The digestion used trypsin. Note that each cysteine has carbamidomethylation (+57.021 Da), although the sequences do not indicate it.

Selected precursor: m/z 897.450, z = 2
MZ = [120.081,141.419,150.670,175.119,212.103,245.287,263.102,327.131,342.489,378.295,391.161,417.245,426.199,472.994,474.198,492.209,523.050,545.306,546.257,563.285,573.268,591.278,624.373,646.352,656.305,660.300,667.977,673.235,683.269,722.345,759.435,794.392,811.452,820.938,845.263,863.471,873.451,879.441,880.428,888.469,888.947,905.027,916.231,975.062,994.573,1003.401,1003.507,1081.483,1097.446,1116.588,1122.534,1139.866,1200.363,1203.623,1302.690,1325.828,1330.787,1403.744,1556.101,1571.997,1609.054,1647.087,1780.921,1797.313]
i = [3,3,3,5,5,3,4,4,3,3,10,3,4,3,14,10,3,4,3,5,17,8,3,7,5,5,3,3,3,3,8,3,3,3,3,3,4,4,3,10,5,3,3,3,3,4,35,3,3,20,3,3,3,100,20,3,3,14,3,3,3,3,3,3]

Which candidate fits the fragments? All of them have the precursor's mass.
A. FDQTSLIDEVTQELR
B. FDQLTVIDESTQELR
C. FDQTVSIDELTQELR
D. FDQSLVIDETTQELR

C, FDQTVSIDELTQELR.

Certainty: 0.99
Matched peaks: imm. F = 120.081; y1 = 175.119; b2 = 263.102; b3 = 391.161; y3 = 417.245; b4-H2O = 474.198; b4 = 492.209; y4 = 545.306; a5 = 563.285; b5-H2O = 573.268; b5 = 591.278; y5 = 646.352; b6-H2O = 660.300; y6 = 759.435; y8 = 1003.507; y9 = 1116.588; y10 = 1203.623; y11 = 1302.690; y12 = 1403.744